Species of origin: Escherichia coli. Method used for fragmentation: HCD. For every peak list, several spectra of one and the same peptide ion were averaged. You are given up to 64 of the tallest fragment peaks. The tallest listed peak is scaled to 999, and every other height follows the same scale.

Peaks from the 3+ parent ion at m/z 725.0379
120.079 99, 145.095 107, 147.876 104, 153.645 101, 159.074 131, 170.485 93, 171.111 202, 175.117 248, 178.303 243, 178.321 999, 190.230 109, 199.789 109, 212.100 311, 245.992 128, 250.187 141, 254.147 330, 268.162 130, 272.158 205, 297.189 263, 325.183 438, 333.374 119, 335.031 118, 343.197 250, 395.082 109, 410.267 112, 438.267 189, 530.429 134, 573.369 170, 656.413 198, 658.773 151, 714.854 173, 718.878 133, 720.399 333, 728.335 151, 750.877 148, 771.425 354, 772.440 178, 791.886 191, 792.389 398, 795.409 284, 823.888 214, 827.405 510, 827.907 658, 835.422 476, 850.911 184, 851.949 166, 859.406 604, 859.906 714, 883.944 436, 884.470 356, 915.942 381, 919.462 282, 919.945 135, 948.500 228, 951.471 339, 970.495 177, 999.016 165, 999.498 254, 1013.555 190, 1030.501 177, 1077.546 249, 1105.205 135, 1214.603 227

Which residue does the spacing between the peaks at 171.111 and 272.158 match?
Spacing 101.047 -> threonine (T), residue mass 101.048.

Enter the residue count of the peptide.
20 residues long.

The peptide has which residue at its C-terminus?
Arginine, symbol R.

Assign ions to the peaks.
175.117: y1+ +R
573.369: y5+
720.399: y6+ +M(ox)
835.422: y7+ +N(deam)
948.500: y8+ +I
1077.546: y9+ +E
1214.603: y10+ +H
714.854: y12++ +VD
823.888: y14++ +M(ox)A
859.406: y15++ +A
915.942: y16++ +L
951.471: y17++ +A
1030.501: y19++ +GT
171.111: b2+ +LG
272.158: b3+ +T
343.197: b4+ +A
771.425: y7-CH4SO+
1013.555: y9-CH4SO+
791.886: y14-CH4SO++
827.405: y15-CH4SO++
883.944: y16-CH4SO++
919.462: y17-CH4SO++
254.147: b3-H2O+
325.183: b4-H2O+
438.267: b5-H2O+
772.440: y7-CH4SO+ isotope
827.907: y15-CH4SO++ isotope
859.906: y15++ isotope

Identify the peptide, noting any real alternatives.
LGTALAM(ox)AVDHEIN(deam)M(ox)VSLVR, probability 0.99

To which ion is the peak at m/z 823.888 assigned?
m/z 823.888, ion y14++, the last 14 residues (MAVDHEINMVSLVR), charge 2+.

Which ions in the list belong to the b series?
b2, b3 and b4.